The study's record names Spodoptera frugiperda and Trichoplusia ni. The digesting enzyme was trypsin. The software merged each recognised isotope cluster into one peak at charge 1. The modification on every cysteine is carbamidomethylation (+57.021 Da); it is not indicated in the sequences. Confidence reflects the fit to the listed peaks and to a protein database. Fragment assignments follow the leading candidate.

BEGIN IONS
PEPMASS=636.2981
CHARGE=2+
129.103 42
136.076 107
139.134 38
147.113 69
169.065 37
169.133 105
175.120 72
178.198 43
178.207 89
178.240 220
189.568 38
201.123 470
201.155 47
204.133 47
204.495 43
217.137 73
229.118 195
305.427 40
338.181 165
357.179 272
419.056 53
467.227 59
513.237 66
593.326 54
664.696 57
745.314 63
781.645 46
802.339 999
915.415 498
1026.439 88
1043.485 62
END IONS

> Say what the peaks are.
{"136.08": "Y immonium", "175.12": "y1+", "201.12": "a2+", "229.12": "b2+", "338.18": "y2+", "357.18": "b3+", "467.23": "y3+", "513.24": "y8-H2O++", "745.31": "y5+", "802.34": "y6+", "915.42": "y7+", "1026.44": "y8-NH3+", "1043.49": "y8+"}

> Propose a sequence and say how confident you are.
DLQIGYDEYR
Probability: 99%
Alternative assignments: none found